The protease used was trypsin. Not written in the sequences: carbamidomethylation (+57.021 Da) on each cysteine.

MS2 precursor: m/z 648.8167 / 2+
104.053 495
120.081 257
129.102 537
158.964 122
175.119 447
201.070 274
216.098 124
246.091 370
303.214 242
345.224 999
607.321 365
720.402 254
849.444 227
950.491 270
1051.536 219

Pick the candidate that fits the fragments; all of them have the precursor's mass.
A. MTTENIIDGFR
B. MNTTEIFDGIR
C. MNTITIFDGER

Chosen: B (MNTTEIFDGIR). Matched b and y ions stand at 3 for A, 8 for B and 4 for C.

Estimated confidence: 99%
Labelled peaks:
104.053  M immonium
120.081  F immonium
175.119  y1+
216.098  NT internal
246.091  b2+
345.224  y3+
607.321  y5+
720.402  y6+
849.444  y7+
950.491  y8+
1051.536  y9+